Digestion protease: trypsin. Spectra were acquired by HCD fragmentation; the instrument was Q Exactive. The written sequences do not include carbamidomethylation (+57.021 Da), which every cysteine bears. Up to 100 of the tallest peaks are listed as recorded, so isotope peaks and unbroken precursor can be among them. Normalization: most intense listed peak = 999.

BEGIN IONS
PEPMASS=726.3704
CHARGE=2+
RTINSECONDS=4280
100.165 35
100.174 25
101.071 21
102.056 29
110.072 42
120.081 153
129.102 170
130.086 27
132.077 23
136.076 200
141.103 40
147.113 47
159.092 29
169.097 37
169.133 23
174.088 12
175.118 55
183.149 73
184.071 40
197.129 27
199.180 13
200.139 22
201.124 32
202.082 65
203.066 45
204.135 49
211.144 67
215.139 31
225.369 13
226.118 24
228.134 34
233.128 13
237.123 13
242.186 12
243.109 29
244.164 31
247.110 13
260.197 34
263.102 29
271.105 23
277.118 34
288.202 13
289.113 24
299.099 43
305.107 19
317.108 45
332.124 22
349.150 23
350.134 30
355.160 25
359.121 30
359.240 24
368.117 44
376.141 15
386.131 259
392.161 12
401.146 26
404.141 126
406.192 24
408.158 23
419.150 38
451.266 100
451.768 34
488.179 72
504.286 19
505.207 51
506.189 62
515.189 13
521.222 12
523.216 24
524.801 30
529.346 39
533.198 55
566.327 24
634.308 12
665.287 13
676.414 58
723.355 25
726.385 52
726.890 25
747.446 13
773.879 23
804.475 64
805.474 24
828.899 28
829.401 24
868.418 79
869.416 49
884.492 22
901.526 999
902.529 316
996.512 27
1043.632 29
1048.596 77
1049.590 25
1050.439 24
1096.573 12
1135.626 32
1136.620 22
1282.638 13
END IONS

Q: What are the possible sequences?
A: DSNSFPGAFGLALR (0.99)

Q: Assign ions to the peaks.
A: {"120.081": "immonium F", "174.088": "int. SN-CO", "175.118": "y1", "184.071": "int. SN-H2O", "202.082": "int. SN", "203.066": "b2", "226.118": "int. PGA", "288.202": "y2", "289.113": "a3", "299.099": "b3-H2O", "317.108": "b3", "349.150": "int. NSF", "359.240": "y3", "386.131": "b4-H2O", "404.141": "b4", "451.266": "y9 2+", "451.768": "y9 2+ iso1", "524.801": "y10 2+", "529.346": "y5", "533.198": "b5-H2O", "676.414": "y6", "747.446": "y7", "804.475": "y8", "805.474": "y8 iso1", "884.492": "y9-NH3", "901.526": "y9", "902.529": "y9 iso1", "1048.596": "y10", "1049.590": "y10 iso1", "1135.626": "y11", "1136.620": "y11 iso1"}

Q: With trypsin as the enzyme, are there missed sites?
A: No missed sites.

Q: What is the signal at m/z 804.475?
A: At m/z 804.475: y8, corresponding to the last 8 residues (GAFGLALR), charge 1+.

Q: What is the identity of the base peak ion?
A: mz=901.526; ion=y9; description=the last 9 residues (PGAFGLALR), charge 1+

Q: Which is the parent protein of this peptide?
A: Tensin (PSYICH_LOCUS6103, A0A9P0CUZ5), residues 1244 to 1257.